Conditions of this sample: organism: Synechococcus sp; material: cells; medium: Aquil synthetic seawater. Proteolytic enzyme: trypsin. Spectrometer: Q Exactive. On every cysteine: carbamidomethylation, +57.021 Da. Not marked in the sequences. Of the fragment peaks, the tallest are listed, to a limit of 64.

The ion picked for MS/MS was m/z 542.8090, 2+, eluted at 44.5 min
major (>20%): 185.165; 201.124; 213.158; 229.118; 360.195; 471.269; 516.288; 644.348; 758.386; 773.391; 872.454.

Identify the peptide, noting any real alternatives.
LVVEQGVNAR
Confidence: very strong

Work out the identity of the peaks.
* 185.165 = a2+
* 201.124 = int(VE-CO)
* 213.158 = b2+
* 229.118 = int(VE)
* 360.195 = y3+
* 516.288 = y5+
* 644.348 = y6+
* 773.391 = y7+
* 872.454 = y8+

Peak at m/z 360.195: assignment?
The peak at m/z 360.195 belongs to y3+, i.e. the last 3 residues (NAR), charge 1+.

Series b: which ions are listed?
b2.

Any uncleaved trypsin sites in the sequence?
Zero missed sites.